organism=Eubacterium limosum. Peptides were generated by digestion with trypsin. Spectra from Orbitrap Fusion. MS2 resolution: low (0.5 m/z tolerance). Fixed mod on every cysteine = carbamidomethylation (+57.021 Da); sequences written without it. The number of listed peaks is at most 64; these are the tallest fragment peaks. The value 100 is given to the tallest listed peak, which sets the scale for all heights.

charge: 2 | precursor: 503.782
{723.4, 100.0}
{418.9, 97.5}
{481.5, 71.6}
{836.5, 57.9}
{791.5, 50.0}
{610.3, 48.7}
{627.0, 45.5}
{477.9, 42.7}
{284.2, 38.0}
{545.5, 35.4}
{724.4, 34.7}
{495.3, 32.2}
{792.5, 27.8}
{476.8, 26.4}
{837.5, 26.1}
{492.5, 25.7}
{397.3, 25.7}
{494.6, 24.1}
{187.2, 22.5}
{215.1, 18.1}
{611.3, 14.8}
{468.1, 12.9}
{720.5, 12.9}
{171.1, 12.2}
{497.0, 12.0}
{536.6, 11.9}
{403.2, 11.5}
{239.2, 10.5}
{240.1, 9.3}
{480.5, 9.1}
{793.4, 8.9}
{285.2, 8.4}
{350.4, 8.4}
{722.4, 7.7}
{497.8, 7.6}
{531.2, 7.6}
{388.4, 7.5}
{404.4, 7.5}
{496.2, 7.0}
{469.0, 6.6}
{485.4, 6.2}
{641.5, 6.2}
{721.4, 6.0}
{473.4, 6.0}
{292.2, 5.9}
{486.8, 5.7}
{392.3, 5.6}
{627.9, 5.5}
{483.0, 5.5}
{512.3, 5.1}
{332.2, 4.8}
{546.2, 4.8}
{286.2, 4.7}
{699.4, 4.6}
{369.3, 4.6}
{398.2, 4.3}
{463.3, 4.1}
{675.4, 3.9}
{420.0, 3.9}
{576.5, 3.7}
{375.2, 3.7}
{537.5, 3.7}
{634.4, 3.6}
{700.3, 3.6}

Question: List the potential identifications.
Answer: GIIIDYNAK (confidence 99%)

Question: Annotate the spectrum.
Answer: y6 (723.4); y7++ (418.9); y7 (836.5); y5 (610.3); b3 (284.2); y6 M+1 (724.4); y4 (495.3); y7 M+1 (837.5); b4 (397.3); y5 M+1 (611.3); b2 (171.1); y4 M+1 (496.2); b5 (512.3); y3 (332.2); a4 (369.3); b4 M+1 (398.2); b6 (675.4)

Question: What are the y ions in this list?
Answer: y3, y4, y5, y6 and y7.

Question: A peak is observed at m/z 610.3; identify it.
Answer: The ion at m/z 610.3 is y5, corresponding to the last 5 residues (DYNAK), charge 1+.

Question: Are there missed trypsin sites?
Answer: No site was missed.